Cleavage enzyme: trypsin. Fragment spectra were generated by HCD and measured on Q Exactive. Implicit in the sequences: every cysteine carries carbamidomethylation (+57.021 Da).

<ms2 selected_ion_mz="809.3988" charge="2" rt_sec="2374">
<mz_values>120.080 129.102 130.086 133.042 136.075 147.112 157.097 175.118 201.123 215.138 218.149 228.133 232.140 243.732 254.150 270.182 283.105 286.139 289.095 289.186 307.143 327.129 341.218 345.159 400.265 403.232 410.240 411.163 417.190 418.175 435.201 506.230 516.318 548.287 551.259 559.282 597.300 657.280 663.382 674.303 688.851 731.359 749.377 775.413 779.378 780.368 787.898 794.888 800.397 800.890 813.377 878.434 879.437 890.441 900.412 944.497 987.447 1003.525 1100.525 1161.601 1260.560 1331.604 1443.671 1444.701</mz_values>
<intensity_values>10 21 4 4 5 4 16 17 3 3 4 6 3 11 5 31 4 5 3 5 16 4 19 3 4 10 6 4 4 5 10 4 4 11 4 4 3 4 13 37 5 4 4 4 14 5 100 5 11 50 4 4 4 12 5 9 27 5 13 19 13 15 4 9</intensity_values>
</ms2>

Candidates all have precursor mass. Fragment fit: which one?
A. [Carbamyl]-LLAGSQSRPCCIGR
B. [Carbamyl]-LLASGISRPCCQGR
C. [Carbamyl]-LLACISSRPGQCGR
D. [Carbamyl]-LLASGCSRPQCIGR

Answer: C, [Carbamyl]-LLACISSRPGQCGR.

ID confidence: strong, 90%
Assigned peaks: 129.102 (a1), 133.042 (imm. C(cam)), 157.097 (b1), 175.118 (y1), 201.123 (IS internal), 232.140 (y2), 270.182 (b2), 289.095 (QC internal), 341.218 (b3), 345.159 (LAC internal), 559.282 (y10++), 657.280 (y6-NH3), 674.303 (y6), 731.359 (y13++), 800.397 (precursor-H2O++), 800.890 (precursor-NH3++), 813.377 (y7-NH3), 900.412 (y8-NH3), 944.497 (b8), 987.447 (y9-NH3), 1100.525 (y10-NH3), 1260.560 (y11-NH3), 1331.604 (y12-NH3), 1443.671 (b13)